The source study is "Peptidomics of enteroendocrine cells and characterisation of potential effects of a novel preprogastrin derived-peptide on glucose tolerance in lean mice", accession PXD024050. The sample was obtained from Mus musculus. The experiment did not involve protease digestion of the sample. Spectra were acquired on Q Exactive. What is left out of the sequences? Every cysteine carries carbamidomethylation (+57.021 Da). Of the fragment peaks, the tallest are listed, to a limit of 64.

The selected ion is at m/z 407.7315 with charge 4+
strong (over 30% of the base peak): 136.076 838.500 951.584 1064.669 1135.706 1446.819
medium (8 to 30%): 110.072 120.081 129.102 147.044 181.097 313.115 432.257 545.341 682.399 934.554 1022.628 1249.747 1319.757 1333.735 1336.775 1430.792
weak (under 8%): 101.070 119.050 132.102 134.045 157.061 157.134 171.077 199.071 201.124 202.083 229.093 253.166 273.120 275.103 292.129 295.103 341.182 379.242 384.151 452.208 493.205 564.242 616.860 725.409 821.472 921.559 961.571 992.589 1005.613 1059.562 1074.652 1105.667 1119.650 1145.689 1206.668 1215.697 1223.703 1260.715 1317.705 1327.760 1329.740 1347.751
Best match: YQSNAILRHLGRSL (99%)
Formula: C71H118N24O20
Calculated monoisotopic mass: 1626.8954 Da
Explained intensity: 70%
Bonds covered: 10 of 13
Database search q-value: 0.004
Neutral mass: 1626.897 Da
Order not shown by the fragments: Y1-Q2, G11-S13
Assignments: 101.07 -> imm. Q, 110.07 -> imm. H, 132.10 -> y1, 136.08 -> imm. Y, 201.12 -> y2-H2O, 202.08 -> internal SN, 273.12 -> internal SNA, 275.10 -> b2-NH3, 292.13 -> b2, 379.24 -> y10 3+, 432.26 -> y4, 493.21 -> b4, 545.34 -> y5, 564.24 -> b5, 616.86 -> y11-NH3 2+, 682.40 -> y6, 821.47 -> y7-NH3, 838.50 -> y7, 934.55 -> y8-NH3, 951.58 -> y8, 1064.67 -> y9, 1135.71 -> y10, 1249.75 -> y11, 1319.76 -> y12-NH3, 1336.78 -> y12, 1446.82 -> y13-H2O